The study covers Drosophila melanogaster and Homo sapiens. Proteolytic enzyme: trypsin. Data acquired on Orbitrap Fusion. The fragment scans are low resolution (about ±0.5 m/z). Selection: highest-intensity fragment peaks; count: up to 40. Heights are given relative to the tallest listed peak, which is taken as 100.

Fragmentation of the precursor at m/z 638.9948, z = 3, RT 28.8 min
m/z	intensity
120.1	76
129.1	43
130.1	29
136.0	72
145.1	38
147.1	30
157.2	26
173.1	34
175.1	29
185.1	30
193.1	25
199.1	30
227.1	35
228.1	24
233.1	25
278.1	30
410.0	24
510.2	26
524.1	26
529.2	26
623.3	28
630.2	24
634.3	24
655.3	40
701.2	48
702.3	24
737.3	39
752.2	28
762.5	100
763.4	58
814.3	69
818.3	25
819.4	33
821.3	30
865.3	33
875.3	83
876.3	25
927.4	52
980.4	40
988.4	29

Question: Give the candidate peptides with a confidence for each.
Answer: {"TAVYHEILLGYMDYVK": "confident"}

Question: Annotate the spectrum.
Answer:
147.1	y1
524.1	y4
655.3	y5
818.3	y6
875.3	y7
988.4	y8
173.1	b2
701.2	b6
814.3	b7
927.4	b8
129.1	y1-H2O
145.1	a2
136.0	imm(Y)
702.3	b6 13C
876.3	y7 13C

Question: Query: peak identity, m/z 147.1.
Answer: Peak m/z 147.1 -> y1: the last residue (K), charge 1+.

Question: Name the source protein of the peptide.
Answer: histone acetyltransferase (nej, M9MS40, Drosophila melanogaster), residues 2074 to 2089.

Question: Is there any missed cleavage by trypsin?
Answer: There are none.